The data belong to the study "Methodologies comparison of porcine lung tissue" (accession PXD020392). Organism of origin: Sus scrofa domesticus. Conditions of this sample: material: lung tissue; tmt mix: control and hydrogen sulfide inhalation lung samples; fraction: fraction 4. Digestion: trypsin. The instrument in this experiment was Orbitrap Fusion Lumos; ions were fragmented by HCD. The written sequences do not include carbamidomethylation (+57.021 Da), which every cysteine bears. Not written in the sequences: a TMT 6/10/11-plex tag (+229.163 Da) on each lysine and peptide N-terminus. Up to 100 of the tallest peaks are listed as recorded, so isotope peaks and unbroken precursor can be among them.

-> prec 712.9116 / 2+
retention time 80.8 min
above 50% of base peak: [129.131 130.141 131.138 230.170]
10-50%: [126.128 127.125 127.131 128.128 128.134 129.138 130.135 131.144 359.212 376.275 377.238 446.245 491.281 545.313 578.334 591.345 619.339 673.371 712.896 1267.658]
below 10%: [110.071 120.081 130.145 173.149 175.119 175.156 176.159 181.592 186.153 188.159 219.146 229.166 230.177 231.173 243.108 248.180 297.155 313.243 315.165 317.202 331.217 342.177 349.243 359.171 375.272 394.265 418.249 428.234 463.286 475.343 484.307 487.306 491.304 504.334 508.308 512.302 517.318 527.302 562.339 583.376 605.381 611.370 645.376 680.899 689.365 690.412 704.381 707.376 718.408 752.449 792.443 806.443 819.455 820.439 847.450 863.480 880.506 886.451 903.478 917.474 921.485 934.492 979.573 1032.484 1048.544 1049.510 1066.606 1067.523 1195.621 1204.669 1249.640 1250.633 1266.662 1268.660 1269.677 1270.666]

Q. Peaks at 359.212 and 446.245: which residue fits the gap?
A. Between the peaks lies a gap of 87.033, matching serine (S), for which the residue mass is 87.032.

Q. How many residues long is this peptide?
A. 8 residues in total.

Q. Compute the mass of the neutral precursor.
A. With 1.00728 as the proton mass, (m/z − 1.00728) × 2 = 1423.809 Da.

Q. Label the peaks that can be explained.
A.
120.081 imm(F)
126.128 reporter ion
127.125 reporter ion
127.131 reporter ion
128.128 reporter ion
128.134 reporter ion
129.131 reporter ion
129.138 reporter ion
130.135 reporter ion
130.141 reporter ion
130.145 reporter ion
131.138 reporter ion
131.144 reporter ion
230.170 tag ion
231.173 tag ion 13C
297.155 int(SVQ-H2O)
315.165 int(SVQ)
331.217 a1
359.212 b1
376.275 y1
418.249 a2
428.234 b2-H2O
446.245 b2
487.306 y2-NH3
504.334 y2
517.318 a3
527.302 b3-H2O
545.313 b3
605.381 y3
645.376 a4
673.371 b4
752.449 y4
792.443 a5
820.439 b5
863.480 y5-NH3
880.506 y5
903.478 b6-H2O
921.485 b6
979.573 y6
1066.606 y7

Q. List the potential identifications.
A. ESVQFTQK (confident)
Probable co-eluting peptide: FNQVESDK/2 at m/z 712.89, with b2 491.281, y2 491.304, y3 578.334, b3 619.339, y4 707.376, b4 718.408, y5 806.443, b5 847.450, y7 1048.544, b7 1049.510